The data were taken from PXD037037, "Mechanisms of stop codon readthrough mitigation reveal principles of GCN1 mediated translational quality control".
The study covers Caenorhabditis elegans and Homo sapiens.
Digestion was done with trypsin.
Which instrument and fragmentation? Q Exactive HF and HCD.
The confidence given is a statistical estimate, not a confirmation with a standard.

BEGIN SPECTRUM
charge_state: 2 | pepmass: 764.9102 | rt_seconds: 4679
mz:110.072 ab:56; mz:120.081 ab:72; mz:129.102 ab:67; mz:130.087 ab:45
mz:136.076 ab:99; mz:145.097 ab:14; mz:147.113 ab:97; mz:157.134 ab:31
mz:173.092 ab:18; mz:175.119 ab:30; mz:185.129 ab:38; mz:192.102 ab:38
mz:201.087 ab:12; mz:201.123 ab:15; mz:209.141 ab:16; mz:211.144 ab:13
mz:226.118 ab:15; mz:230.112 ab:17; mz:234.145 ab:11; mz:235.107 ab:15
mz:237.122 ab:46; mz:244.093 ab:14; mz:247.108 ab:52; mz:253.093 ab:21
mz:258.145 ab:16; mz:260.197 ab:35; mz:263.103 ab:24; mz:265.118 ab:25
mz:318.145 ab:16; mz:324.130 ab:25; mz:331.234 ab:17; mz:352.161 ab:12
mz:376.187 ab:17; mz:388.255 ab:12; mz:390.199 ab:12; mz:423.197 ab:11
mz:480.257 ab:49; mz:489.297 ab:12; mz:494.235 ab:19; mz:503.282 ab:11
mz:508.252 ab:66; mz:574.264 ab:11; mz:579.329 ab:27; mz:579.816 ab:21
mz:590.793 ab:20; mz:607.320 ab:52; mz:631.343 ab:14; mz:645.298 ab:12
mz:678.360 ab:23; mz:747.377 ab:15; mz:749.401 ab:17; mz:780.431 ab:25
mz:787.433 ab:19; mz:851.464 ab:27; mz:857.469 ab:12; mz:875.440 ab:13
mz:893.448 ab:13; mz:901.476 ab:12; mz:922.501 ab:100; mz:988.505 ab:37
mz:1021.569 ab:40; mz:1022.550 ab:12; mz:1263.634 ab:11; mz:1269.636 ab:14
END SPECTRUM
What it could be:
  LAADHVAAGSFGTAIK - 99%
Modifications: none; Molecular formula: C68H109N19O21; Theoretical neutral mass: 1527.8045 Da; Error: +0.9 ppm; Bond coverage: 10 of 15; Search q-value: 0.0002; From protein: Coatomer subunit alpha (copa-1, Q9N4H7); Position in protein: 934-949; Organism: Caenorhabditis elegans; Order not shown by the fragments: L1-A2, A3-D4, G9-S10, F11-T13
Peak annotations: y(1) = 147.11, y(2) = 260.20, y(3) = 331.23, y(8) = 780.43, y(9) = 851.46, y(10) = 922.50, y(11) = 1021.57, y(12)^2 = 579.82, b(2) = 185.13, b(5) = 508.25, b(6) = 607.32, b(7) = 678.36, b(8) = 749.40, b(10) = 893.45, b(14) = 1269.64, y(1)-H2O = 129.10, y(1)-NH3 = 130.09, b(10)-H2O = 875.44, b(13)-H2O^2 = 590.79, a(2) = 157.13, a(5) = 480.26, a(6) = 579.33, int(TA-CO) = 145.10, int(TA) = 173.09, int(GTA) = 230.11, int(SF) = 235.11, int(DH) = 253.09, int(ADH) = 324.13, int(DHV) = 352.16, int(ADHV) = 423.20, H immonium = 110.07, F immonium = 120.08